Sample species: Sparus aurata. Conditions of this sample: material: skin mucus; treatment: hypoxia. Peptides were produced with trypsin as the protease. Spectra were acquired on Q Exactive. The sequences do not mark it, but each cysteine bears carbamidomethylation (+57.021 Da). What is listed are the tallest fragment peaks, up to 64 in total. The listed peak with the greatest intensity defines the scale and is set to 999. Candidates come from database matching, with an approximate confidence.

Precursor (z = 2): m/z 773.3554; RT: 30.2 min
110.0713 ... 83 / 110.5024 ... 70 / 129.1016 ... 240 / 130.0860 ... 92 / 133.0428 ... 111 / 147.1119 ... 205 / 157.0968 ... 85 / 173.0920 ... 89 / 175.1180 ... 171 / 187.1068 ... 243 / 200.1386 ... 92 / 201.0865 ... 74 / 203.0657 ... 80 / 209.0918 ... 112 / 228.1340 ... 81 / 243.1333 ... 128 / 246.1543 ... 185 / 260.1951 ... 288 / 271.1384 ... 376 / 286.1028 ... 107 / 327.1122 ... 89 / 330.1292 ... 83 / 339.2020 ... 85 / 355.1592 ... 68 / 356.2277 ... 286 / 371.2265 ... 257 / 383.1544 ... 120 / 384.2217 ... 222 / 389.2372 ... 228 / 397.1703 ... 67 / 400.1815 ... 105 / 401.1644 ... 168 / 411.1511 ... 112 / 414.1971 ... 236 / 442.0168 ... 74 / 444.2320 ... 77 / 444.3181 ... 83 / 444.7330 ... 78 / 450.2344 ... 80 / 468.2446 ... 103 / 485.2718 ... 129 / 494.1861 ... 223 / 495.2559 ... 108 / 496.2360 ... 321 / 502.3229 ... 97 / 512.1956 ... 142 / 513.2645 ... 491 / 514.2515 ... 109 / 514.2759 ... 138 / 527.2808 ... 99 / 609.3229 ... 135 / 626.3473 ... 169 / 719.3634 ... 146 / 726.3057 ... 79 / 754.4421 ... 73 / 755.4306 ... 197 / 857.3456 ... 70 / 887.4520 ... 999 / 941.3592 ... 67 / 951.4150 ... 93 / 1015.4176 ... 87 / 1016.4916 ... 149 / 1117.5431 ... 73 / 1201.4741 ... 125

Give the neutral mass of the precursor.
Take the m/z, subtract 1.00728, multiply what remains by 2, and you get 1544.696 Da.

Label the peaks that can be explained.
887.45: y9, 246.15: y2, 175.12: y1, 401.16: internal PSDT, 1016.49: y10, 719.36: y7, 512.20: b5-18, 1201.47: b12, 209.09: b2-18, 411.15: b4-18, 444.73: y9^2 iso1, 444.23: y9^2, 1117.54: y11

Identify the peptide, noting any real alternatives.
EPSDTEPASAESVAR
Match confidence: firm

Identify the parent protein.
[histone H3]-trimethyl-L-lysine(27) demethylase (LOC115577314, A0A671YT51), residues 1150 to 1164.

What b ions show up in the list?
b12.

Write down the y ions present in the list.
y1, y2, y7, y9, y10 and y11.